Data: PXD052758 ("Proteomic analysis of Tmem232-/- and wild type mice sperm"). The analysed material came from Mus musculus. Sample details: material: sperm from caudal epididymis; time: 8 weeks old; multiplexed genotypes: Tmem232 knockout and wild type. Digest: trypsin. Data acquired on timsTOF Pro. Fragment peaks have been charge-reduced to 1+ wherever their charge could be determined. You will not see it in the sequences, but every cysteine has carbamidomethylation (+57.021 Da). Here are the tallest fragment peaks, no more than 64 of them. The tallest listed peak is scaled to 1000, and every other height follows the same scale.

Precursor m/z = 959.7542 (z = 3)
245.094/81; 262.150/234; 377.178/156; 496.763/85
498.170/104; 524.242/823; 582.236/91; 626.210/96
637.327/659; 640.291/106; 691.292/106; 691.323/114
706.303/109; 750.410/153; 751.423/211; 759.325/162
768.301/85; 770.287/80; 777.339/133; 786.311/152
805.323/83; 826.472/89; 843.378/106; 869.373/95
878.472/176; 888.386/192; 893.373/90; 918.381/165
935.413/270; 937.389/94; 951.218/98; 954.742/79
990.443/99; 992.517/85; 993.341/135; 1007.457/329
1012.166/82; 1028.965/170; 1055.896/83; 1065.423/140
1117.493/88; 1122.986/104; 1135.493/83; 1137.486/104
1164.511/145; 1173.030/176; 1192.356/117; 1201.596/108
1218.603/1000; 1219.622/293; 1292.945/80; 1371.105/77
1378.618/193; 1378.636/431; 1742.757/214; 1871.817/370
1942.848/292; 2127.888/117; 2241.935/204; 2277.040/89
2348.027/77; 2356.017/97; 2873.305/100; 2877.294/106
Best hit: TQDSTTGMLAEGCFCPENQLLFN[Deamidated]SR (99%)
Modifications: deamidation on N23
Molecular formula: C119H185N33O44S3
Theoretical neutral mass: 2876.2415 Da
Bonds covered: 15 of 24
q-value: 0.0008
Protein: Mucin-2 (Muc5b, E9Q5I3)
Residues: 4427-4451
Order taken from the database: T1-T5, T6-G7, M8-L9, C13-F14, P16-E17, S24-R25
Fragment annotation:
y(2) +SR	262.15
y(3) +N[Deamidated]	377.18
y(4) +F	524.24
y(5) +L	637.33
y(6) +L	750.41
y(7) +Q	878.47
y(8) +N	992.52
y(8)^2	496.76
y(10) +PE	1218.60
y(11) +C	1378.64
y(13)^2 +CF	843.38
y(14) +G	1742.76
y(15) +E	1871.82
y(16) +A	1942.85
y(20)^2	1173.03
b(7)	691.29
b(9) +ML	935.41
b(11) +AE	1135.49
y(10)-NH3	1201.60
y(20)-NH3^2	1164.51
b(9)-NH3	918.38
b(11)-H2O	1117.49